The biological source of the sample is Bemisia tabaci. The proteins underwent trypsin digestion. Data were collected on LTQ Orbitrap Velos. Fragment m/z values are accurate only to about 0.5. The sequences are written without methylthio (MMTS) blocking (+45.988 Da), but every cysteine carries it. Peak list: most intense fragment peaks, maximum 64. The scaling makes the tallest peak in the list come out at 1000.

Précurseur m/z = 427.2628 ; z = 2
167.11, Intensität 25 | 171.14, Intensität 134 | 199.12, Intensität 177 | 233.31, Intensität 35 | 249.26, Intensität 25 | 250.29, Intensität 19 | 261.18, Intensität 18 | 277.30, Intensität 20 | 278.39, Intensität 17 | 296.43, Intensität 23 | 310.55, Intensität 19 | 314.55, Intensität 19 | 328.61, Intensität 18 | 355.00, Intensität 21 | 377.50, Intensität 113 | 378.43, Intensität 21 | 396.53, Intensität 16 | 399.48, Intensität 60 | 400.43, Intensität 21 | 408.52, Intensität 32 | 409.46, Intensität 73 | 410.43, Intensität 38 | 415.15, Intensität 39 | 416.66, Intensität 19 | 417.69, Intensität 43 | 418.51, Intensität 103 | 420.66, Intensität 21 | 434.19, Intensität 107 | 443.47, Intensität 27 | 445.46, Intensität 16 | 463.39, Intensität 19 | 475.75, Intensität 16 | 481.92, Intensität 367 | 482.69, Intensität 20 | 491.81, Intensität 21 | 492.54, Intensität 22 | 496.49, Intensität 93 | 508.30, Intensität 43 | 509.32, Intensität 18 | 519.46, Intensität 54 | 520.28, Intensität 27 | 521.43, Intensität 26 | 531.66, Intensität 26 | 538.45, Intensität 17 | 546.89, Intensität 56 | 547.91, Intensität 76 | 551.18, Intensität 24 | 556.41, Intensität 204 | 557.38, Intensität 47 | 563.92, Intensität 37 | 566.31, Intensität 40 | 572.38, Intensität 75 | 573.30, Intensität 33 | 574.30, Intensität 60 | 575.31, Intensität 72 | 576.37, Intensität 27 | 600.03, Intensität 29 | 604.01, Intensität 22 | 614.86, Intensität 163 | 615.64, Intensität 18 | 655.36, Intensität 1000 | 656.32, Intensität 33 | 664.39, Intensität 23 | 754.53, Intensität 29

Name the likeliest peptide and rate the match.
* VVFVVYK: fairly high

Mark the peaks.
508.30: y4; 655.36: y5; 754.53: y6; 199.12: b2; 171.14: a2; 418.51: p-H2O^2+; 509.32: y4 isotope; 656.32: y5 isotope